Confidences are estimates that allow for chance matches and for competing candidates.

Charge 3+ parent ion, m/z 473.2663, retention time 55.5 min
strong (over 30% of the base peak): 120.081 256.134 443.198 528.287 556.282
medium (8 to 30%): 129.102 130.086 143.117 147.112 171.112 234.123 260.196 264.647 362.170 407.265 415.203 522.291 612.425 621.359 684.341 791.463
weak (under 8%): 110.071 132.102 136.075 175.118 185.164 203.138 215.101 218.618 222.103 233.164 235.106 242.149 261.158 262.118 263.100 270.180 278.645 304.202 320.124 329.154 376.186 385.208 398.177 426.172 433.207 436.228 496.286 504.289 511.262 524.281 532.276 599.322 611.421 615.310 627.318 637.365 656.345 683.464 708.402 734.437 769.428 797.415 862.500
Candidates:
1) [+57.0215]-RDNIAGLVDFLK (70%)
2) RD[+57.0215]NIAGLVDFLK (5%)
Same sequence; the site is what is uncertain.
Identified fragments, taking the likeliest candidate: 120.081 -> immonium F, 129.102 -> y1-18, 130.086 -> y1-17, 143.117 -> int(GL-28), 147.112 -> y1, 171.112 -> int(GL), 215.101 -> int(VD), 222.103 -> b3^2+, 233.164 -> int(FL-28), 235.106 -> int(DF-28), 242.149 -> int(IAG), 260.196 -> y2, 261.158 -> int(FL), 263.100 -> int(DF), 270.180 -> int(GLV), 278.645 -> b4^2+, 329.154 -> b2, 362.170 -> int(VDF), 376.186 -> int(DFL), 385.208 -> int(GLVD), 407.265 -> y3, 415.203 -> a3, 426.172 -> b3-17, 443.198 -> b3, 522.291 -> y4, 528.287 -> a4, 556.282 -> b4, 599.322 -> a5, 621.359 -> y5, 627.318 -> b5, 656.345 -> a6, 684.341 -> b6, 734.437 -> y6, 791.463 -> y7, 862.500 -> y8

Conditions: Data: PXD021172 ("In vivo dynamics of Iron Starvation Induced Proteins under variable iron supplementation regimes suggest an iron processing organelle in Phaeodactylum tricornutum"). The sample was obtained from Phaeodactylum tricornutum. The sample: material: cells. Proteins were digested with trypsin. Measured on Q Exactive Plus.